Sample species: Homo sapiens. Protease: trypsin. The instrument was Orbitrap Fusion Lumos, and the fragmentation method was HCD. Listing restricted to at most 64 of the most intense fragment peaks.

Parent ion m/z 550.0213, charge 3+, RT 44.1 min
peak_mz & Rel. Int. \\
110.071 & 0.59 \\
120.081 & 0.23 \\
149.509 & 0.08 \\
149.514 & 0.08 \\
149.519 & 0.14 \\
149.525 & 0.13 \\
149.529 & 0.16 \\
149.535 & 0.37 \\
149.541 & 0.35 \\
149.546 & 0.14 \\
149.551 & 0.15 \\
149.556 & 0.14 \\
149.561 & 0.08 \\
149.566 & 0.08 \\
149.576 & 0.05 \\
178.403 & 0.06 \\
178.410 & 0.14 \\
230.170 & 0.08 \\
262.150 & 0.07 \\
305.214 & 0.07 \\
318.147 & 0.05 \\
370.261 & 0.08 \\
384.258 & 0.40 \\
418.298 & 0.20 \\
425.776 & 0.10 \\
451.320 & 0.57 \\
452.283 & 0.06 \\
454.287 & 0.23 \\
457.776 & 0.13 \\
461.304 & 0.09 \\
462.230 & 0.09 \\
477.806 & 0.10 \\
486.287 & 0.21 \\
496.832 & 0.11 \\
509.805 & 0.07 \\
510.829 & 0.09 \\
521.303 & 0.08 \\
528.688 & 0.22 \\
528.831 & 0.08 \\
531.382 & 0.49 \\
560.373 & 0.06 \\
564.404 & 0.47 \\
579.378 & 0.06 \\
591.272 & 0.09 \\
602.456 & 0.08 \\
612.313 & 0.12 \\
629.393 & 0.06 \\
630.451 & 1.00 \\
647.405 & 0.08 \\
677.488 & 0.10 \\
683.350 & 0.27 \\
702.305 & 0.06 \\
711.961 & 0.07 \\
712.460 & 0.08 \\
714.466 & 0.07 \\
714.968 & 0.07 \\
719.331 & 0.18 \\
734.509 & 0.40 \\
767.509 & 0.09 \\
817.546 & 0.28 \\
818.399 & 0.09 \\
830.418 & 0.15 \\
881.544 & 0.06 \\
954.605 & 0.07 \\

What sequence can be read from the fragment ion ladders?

The precursor ion (m/z 550.0213, charge 3+) has a neutral mass of 1647.042 Da.

Series: y; read from: C-terminus; start: water plus a proton (19.018):
y1 451.320: +432.302 = K(+304.21)
y2 564.404: +113.084 = L/I
y3 677.488: +113.084 = L/I
y4 734.509: +57.021 = G
y5 881.544: +147.035 = M(+15.99)
Delta (MH+ - last y): 766.51 = a gap, left open

The b ladder begins at 1.007 (a proton) and is read from the N-terminus:
b1 418.298: +417.291 = L/I with the terminal +304.21
b2 531.382: +113.084 = L/I
b3 630.451: +99.069 = V
b4 767.509: +137.058 = H

Calculated mass 1647.040 Da; matched peptide [TMTpro]-LLVHM[Oxidation]GLLK[TMTpro]. Caveat: nothing in these steps tells L from I.

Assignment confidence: firm, 99%
Annotated peaks: 110.07 -> Imm-H; 305.21 -> cleaved tag; 318.15 -> internal-M[Oxidation]GL; 384.26 -> b4++; 418.30 -> b1+; 451.32 -> y1+; 457.78 -> b5++; 477.81 -> y6-CH4SO++; 486.29 -> b6++; 509.81 -> y6++; 528.69 -> precursor-CH4SO+++; 531.38 -> b2+; 564.40 -> y2+; 602.46 -> a3+; 630.45 -> b3+; 677.49 -> y3+; 734.51 -> y4+; 767.51 -> b4+; 817.55 -> y5-CH4SO+; 881.54 -> y5+; 954.61 -> y6-CH4SO+